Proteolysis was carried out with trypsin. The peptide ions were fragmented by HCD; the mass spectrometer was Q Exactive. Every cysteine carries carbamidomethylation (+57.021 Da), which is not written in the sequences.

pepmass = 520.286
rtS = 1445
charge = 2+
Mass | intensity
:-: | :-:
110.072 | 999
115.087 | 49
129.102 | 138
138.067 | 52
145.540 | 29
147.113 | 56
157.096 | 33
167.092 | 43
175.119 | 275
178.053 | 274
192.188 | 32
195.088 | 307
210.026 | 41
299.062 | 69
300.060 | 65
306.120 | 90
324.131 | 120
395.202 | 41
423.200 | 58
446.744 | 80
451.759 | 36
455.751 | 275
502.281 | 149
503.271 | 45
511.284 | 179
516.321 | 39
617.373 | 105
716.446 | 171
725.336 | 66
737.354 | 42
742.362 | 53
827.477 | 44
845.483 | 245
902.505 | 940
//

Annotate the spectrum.
110.07 is imm(H); 902.51 is y8; 195.09 is b2; 175.12 is y1; 845.48 is y7; 511.28 is parent-H2O 2+; 716.45 is y6; 324.13 is b3; 617.37 is y5; 306.12 is b3-H2O; 423.20 is b4; 827.48 is y7-H2O; 167.09 is a2; 737.35 is b7; 395.20 is a4; 516.32 is y4; 451.76 is y8 2+

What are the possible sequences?
HGEVTNVKR, probability 99%